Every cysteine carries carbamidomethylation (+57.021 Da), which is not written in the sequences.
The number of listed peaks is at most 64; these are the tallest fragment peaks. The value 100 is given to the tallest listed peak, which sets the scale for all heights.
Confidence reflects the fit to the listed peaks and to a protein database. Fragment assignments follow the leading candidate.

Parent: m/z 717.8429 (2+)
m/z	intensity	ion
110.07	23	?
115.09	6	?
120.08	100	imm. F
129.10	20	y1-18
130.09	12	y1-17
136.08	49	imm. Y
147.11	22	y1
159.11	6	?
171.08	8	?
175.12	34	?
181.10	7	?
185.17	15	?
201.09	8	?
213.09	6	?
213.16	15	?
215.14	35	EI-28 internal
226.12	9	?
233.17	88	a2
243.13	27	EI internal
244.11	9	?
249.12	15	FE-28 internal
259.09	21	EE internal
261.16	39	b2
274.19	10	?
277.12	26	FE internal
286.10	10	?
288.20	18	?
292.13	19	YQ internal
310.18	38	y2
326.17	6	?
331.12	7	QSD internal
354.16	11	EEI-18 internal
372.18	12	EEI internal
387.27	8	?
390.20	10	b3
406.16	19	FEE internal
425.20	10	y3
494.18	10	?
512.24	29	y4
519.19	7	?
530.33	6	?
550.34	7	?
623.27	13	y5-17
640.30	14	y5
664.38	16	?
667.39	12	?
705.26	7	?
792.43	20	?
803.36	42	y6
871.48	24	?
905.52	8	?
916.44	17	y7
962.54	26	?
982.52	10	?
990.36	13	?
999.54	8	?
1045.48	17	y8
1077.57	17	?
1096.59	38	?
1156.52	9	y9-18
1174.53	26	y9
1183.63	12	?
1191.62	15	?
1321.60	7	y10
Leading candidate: IFEEIYQSDYK
Reliability: high, 99%
Elemental formula: C67H95N13O22; Calculated mass: 1433.6715 Da; Error: -0.1 ppm; Bond coverage: 10 of 10; Neutral mass: 1433.671 Da; Termini: one end was not made by the enzyme; Order not fixed by the main ion series: none

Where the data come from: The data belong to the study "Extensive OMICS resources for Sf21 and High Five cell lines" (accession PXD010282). The study covers Spodoptera frugiperda and Trichoplusia ni. Sample conditions: strain: Sf21; material: cells; extract: tryptic peptides, high pH reversed-phase prefractionated; method: MaxQuant Andromeda peak list, HCD FTMS. For digestion, trypsin was used. Fragment peaks have been charge-reduced to 1+ wherever their charge could be determined.